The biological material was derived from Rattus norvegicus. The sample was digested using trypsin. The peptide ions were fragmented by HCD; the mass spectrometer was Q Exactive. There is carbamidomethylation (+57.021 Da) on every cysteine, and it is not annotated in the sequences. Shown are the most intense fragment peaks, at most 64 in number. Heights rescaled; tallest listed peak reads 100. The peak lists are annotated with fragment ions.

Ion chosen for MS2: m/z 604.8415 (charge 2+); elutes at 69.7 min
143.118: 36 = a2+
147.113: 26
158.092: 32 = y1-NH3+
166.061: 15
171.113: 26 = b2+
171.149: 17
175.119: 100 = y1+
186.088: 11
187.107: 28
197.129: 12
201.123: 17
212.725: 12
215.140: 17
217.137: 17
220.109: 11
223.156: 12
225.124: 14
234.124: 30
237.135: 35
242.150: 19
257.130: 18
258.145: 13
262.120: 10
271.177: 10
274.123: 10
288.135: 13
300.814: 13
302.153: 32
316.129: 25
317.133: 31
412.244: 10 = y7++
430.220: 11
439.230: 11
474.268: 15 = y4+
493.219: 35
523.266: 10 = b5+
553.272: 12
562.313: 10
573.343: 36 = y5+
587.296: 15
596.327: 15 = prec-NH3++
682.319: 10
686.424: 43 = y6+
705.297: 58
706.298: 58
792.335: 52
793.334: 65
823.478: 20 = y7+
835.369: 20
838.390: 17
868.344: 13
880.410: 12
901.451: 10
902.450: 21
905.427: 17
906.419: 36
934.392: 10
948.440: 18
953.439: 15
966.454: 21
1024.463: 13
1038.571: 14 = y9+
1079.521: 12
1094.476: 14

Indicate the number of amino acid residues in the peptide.
11 residues.

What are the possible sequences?
1) GITNHLVAIDR (99%)
Looks chimeric with: LGMLSPDGTCR [z=2] - b3+ 302.153, y4+ 493.219, y6+ 705.297, y7+ 792.335